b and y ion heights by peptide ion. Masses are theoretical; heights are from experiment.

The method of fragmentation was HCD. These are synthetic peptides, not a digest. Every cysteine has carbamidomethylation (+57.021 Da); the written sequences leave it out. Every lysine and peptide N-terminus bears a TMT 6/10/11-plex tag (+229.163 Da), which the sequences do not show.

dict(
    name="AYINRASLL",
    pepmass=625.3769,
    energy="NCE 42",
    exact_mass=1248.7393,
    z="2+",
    mz_array=[132.102, 245.186, 301.207, 393.745, 403.255, 424.253, 459.772, 464.271, 503.288, 559.356, 559.830, 577.355, 673.399, 691.398, 786.483, 949.547, 1005.568],
    intensity_array=[9, 13, 56, 3, 1, 32, 8, 100, 16, 7, 8, 68, 12, 31, 10, 16, 1],
    assignment=["y1", "y2", "b1", "y7++", "y4", "b5++", "b6++", "b2", "b7++", "y5", "b8++", "b3", "y6", "b4", "y7", "y8", "b7"]
)

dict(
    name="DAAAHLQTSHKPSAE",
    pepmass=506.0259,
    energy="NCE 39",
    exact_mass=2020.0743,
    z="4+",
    mz_array=[148.060, 219.098, 306.130, 345.197, 348.187, 403.182, 404.729, 416.234, 421.221, 468.759, 487.271, 492.769, 519.282, 540.307, 543.293, 558.308, 562.799, 607.322, 631.328, 695.367, 760.440, 808.451],
    intensity_array=[41, 11, 10, 30, 83, 42, 30, 17, 7, 40, 43, 4, 14, 46, 5, 100, 15, 4, 12, 24, 13, 6],
    assignment=["y1", "y2", "y3", "b1", "b5++", "y4", "b6++", "b2", "b10+++", "b7++", "b3", "y7++", "b8++", "b11+++", "y8++", "b4", "b9++", "y9++", "b10++", "b5", "y5", "b6"]
)

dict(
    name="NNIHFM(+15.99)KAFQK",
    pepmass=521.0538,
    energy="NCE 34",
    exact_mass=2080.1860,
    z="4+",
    mz_array=[344.213, 354.703, 376.276, 428.237, 453.925, 458.256, 458.605, 477.604, 501.755, 504.334, 526.627, 540.352, 569.313, 571.340, 580.001, 613.870, 651.403, 687.404, 708.399, 722.440, 755.934],
    intensity_array=[7, 60, 22, 12, 12, 52, 5, 14, 7, 21, 7, 31, 3, 100, 3, 22, 16, 48, 14, 12, 9],
    assignment=["b1", "b4++", "y1", "b5++", "b7+++", "b2", "y7+++", "b8+++", "b6++", "y2", "b9+++", "y5++", "b10+++", "b3", "y10+++", "y6++", "y3", "y7++", "b4", "y4", "y8++"]
)

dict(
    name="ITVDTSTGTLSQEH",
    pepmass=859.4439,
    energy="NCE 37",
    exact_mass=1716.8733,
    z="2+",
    mz_array=[156.077, 285.119, 343.254, 413.178, 444.302, 500.210, 543.370, 658.397, 759.445, 846.477, 947.525, 1004.546, 1105.594, 1305.710],
    intensity_array=[100, 14, 25, 6, 16, 11, 8, 34, 16, 11, 8, 14, 12, 10],
    assignment=["y1", "y2", "b1", "y3", "b2", "y4", "b3", "b4", "b5", "b6", "b7", "b8", "b9", "b11"]
)

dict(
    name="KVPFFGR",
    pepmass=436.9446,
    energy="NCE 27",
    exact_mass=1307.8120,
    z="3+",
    mz_array=[175.119, 232.140, 294.218, 312.169, 343.752, 379.209, 392.278, 465.812, 526.277, 539.347, 567.857, 587.428, 623.330, 686.497, 722.398],
    intensity_array=[22, 1, 44, 10, 100, 5, 3, 46, 4, 35, 42, 3, 55, 3, 8],
    assignment=["y1", "y2", "b1++", "y5++", "b2++", "y3", "b3++", "b4++", "y4", "b5++", "b6++", "b1", "y5", "b2", "y6"]
)